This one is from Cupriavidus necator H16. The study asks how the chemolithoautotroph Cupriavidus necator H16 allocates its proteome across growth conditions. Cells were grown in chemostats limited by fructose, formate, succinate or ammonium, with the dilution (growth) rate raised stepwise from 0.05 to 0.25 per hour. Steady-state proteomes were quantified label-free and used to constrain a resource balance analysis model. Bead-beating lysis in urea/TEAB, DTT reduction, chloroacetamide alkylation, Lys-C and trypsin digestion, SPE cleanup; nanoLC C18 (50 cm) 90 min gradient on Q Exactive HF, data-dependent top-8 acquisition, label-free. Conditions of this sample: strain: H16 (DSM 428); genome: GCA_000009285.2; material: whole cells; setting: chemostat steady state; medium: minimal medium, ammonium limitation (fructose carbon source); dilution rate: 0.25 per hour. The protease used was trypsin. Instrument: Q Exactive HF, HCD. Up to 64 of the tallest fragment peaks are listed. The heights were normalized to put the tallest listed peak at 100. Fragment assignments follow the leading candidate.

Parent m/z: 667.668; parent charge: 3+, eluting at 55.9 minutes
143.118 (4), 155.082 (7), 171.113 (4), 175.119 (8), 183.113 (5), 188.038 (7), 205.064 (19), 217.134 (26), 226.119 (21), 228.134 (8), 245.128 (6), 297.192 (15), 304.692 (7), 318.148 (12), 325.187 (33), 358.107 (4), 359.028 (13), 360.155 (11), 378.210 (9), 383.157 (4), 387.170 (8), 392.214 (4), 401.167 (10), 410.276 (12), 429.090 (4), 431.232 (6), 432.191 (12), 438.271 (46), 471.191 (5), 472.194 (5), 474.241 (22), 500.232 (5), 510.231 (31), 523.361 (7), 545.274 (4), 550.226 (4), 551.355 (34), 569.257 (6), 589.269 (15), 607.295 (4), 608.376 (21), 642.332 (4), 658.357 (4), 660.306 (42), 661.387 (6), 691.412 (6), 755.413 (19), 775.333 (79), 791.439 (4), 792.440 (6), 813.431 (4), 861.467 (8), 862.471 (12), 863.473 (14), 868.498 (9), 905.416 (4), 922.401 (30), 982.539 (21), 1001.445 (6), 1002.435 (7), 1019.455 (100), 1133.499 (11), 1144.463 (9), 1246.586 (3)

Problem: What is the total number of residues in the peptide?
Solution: Peptide length = 19 residues.

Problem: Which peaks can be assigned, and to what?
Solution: y1 175.12, y4 474.24, y5 589.27, y6 660.31, y7 775.33, y8 922.40, y9 1019.46, y9++ 510.23, y10 1133.50, y11 1246.59, b2 155.08, b3 226.12, b4 325.19, b5 438.27, b6 551.36, b7 608.38, b8 755.41, b9 868.50, b10 982.54, y9-H2O 1001.45, y9-NH3 1002.44, b8-CH4SO 691.41, a4 297.19, a5 410.28, a6 523.36, AV-CO internal 143.12, AV internal 171.11, GM[Oxidation] internal 205.06, PF-CO internal 217.13, LN internal 228.13, PF internal 245.13, IGM[Oxidation] internal 318.15, PFD internal 360.16, LIGM[Oxidation] internal 431.23, GM[Oxidation]LN internal 432.19

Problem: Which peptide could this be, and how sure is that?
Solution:
  PGAVLIGM[Oxidation]LNPFDADNNAR	99%

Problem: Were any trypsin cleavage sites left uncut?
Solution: Missed cleavages: none.

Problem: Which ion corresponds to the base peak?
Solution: m/z 1019.455 is labelled y9, which refers to the last 9 residues (PFDADNNAR), charge 1+.